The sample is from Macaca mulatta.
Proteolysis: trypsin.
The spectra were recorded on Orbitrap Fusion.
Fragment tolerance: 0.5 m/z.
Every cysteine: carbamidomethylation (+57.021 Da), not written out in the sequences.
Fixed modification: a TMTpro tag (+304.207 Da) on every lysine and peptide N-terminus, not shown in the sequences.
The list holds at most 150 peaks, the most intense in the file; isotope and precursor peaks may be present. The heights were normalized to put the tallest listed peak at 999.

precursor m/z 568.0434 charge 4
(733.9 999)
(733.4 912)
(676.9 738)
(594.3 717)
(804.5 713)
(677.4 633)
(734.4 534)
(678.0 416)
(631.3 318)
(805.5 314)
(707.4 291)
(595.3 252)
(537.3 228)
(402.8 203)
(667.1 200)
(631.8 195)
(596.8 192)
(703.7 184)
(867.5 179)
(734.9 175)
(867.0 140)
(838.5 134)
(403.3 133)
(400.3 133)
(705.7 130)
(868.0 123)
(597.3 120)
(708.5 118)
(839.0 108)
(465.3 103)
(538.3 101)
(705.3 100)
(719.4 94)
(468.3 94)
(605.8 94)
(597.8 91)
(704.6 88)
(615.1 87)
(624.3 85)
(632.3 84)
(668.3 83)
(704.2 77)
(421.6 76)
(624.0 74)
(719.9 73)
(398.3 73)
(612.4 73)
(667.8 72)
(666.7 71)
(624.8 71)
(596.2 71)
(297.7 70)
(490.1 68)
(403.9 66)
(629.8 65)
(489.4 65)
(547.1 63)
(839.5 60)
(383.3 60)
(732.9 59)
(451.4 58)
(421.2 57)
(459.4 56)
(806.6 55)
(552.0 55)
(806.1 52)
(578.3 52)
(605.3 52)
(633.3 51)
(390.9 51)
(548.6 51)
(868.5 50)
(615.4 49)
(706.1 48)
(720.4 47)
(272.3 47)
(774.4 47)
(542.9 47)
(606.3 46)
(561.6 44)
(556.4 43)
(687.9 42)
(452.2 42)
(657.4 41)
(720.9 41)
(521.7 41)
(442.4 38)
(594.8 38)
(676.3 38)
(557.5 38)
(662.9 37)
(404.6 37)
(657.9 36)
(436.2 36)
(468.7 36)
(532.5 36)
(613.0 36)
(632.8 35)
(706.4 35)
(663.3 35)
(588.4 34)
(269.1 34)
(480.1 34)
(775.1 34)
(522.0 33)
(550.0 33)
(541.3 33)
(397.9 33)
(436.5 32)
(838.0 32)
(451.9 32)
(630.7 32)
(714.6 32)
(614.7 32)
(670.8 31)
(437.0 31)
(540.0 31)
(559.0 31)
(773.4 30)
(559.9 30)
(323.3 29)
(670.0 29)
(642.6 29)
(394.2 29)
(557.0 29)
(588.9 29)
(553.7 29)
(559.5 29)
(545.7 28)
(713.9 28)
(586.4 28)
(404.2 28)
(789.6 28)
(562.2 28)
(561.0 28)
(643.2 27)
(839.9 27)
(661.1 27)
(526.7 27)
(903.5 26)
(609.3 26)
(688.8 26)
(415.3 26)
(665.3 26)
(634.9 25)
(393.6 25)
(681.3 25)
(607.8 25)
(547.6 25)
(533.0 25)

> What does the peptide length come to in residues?
16 amino acid residues.

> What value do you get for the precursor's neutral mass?
2268.144 Da, where the mass equals 4 times (m/z − 1.00728).

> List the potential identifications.
* CLNSRPCCLPLGHQPR (99%)

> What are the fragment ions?
733.4 → b_9++
676.9 → b_8++
594.3 → y_5
804.5 → y_7
805.5 → y_7 13C
707.4 → y_6
537.3 → y_4
402.8 → y_7++
596.8 → b_7++
867.0 → b_12++
838.5 → b_11++
400.3 → y_3
708.5 → y_6 13C
465.3 → b_1
538.3 → y_4 13C
468.3 → b_5++
624.3 → b_13+++

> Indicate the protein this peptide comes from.
Beta-defensin (EGK_18672, G7N0G6), residues 59 to 74; number of other genes with the same peptide: 1.

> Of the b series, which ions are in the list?
b1, b5, b7, b8, b9, b11, b12 and b13.

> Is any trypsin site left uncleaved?
The peptide contains none.